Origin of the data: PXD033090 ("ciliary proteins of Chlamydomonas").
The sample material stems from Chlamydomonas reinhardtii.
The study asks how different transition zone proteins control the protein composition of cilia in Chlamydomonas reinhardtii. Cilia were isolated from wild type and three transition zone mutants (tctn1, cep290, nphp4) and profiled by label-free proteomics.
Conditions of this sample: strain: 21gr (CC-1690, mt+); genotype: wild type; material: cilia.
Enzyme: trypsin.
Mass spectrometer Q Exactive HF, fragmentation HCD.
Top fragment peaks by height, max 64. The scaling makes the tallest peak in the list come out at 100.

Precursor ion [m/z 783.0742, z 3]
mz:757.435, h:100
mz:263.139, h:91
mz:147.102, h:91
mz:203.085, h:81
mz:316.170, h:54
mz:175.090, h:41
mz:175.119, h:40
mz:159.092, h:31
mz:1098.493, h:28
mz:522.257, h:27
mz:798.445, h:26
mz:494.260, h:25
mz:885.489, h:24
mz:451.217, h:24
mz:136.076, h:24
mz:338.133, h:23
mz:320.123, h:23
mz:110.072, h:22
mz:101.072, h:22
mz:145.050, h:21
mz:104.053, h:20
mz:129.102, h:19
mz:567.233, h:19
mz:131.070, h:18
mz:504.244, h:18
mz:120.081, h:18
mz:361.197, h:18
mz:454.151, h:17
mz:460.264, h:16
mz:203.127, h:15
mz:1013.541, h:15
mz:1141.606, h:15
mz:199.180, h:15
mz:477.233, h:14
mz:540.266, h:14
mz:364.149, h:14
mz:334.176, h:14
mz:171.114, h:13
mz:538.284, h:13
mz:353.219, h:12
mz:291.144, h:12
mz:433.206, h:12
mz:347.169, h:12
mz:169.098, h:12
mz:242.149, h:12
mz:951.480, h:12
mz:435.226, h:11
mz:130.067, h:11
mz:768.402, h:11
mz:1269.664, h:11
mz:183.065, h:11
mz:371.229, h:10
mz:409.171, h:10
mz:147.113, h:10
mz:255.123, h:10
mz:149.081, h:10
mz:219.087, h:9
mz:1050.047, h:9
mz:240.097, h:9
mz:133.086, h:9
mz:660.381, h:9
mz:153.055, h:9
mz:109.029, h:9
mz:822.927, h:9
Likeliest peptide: MALLQQQHQQQQQPSLVWR
Confidence: almost certain
Modifications: none
Error: -0.3 ppm
Share of listed intensity explained: 39%
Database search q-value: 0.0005
Taxon: Chlamydomonas reinhardtii
Precursor neutral mass: 2346.201 Da
Assignments: 757.435 y6, 203.085 b2, 316.170 b3, 175.090 a2, 175.119 y1, 159.092 W immonium, 885.489 y7, 110.072 H immonium, 101.072 Q immonium, 104.053 M immonium, 361.197 y2, 460.264 y3, 1013.541 y8, 1141.606 y9, 951.480 y15-NH3++, 1269.664 y10, 660.381 y5, 822.927 y13-H2O++